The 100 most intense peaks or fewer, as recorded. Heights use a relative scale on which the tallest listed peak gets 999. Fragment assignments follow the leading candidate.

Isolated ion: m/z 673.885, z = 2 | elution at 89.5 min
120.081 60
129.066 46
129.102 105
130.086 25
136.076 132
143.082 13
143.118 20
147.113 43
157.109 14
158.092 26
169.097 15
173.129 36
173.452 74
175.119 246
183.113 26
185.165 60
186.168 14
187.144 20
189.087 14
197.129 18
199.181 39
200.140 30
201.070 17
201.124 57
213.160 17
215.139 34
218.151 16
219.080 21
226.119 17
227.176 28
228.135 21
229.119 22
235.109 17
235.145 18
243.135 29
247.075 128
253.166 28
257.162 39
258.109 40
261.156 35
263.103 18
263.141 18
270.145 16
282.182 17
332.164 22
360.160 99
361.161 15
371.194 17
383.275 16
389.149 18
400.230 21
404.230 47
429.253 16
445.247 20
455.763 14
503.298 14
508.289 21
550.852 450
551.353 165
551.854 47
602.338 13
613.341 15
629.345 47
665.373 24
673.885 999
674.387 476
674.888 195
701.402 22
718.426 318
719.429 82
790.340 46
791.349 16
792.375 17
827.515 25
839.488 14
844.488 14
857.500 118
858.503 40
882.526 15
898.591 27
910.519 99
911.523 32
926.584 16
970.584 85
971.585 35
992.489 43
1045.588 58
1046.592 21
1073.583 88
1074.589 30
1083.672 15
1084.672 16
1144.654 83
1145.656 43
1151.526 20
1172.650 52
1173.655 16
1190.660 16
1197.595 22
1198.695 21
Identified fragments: 175.119 is y1 +R, 508.289 is y4 +AYV, 718.426 is y6 +PL, 550.852 is y9^2 +IIR, 247.075 is b2 +MD, 360.160 is b3 +I, 629.345 is b5 +IR, 839.488 is b7 +PL, 910.519 is b8 +A, 455.763 is b8^2, 1073.583 is b9 +Y, 1172.650 is b10 +V, 157.109 is y1-H2O, 158.092 is y1-NH3, 257.162 is y2-NH3, 701.402 is y6-NH3, 857.500 is y7-NH3, 429.253 is y7-NH3^2, 970.584 is y8-NH3, 1083.672 is y9-NH3, 1198.695 is y10-NH3, 219.080 is a2, 332.164 is a3, 882.526 is a8, 1045.588 is a9, 1144.654 is a10, 665.373 is prec-NH3^2, 673.885 is prec^2, 199.181 is II-CO internal, 201.124 is DI-CO internal, 227.176 is II internal, 229.119 is DI internal, 235.109 is AY internal, 235.145 is YV-CO internal, 263.141 is YV internal, 282.182 is PLA internal, 383.275 is IIR internal, 445.247 is PLAY internal, 136.076 is Imm-Y, 361.161 is b3 M+1, 551.353 is y9^2 M+1, 551.854 is y9^2 M+2, 674.387 is prec^2 M+1, 674.888 is prec^2 M+2, 719.429 is y6 M+1, 858.503 is y7-NH3 M+1, 911.523 is b8 M+1, 971.585 is y8-NH3 M+1, 1046.592 is a9 M+1, 1074.589 is b9 M+1, 1084.672 is y9-NH3 M+1, 1145.656 is a10 M+1, 1173.655 is b10 M+1
Matches:
  MDIIRPLAYVR [99%]
Mods: none
Formula: C61H103N17O15S
Share of listed intensity explained: 78%
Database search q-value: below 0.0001
Source protein: PP-loop family protein (HMPREF0397_1291, D5RDK6)
Protein positions: 192-202
Neutral mass: 1345.755 Da
Stretches of unproven order: M1-D2, I4-R5, P6-L7

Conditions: The sample originates from Fusobacterium nucleatum subsp. nucleatum ATCC 23726. Recorded for this sample: strain: ATCC 23726; material: cells; genome: NZ_CP028109.1. The proteins were cleaved with trypsin. MS2 spectra: HCD, acquired on Orbitrap Fusion.